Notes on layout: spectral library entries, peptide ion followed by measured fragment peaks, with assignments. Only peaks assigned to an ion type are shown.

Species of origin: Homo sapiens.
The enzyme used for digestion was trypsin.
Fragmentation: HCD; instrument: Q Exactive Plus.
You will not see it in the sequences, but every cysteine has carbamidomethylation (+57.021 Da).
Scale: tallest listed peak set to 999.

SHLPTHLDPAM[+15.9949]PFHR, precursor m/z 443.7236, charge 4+
110.0716 705 imm(H)
120.0810 324 imm(F)
141.1024 91 PA-CO internal
169.0970 86 PA internal
175.1191 426 y1
197.1037 87 a2
225.0983 666 b2
251.1503 98 HL internal
278.6528 146 y4²⁺
295.1516 82 y2-NH3
312.1776 250 y2
337.1703 187 b6²⁺
338.1822 355 b3
451.2301 628 b8²⁺
459.2469 170 y3
499.7571 188 b9²⁺
518.2714 108 b5-H2O
535.2745 156 b10²⁺
539.2704 75 y4-NH3
556.2993 999 y4
564.2770 192 PTHLD internal
657.3230 144 b12²⁺
901.4459 85 b8
Posterior probability: 0.99

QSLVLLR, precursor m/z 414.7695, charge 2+
101.0714 234 a1
158.0925 91 y1-NH3
175.1190 731 y1
183.1129 71 SL-H2O internal
185.1649 123 LV-CO internal
198.0873 265 b2-H2O
199.0711 59 b2-NH3
201.1234 821 SL internal
213.1600 92 LV internal
216.0977 71 b2
271.1765 195 y2-NH3
288.2029 386 y2
311.1719 74 b3-H2O
384.2636 80 y3-NH3
401.2870 999 y3
405.7636 535 prec-H2O²⁺
410.2418 84 b4-H2O
500.3557 713 y4
523.3256 77 b5-H2O
613.4396 527 y5
700.4713 206 y6
Posterior probability: 0.99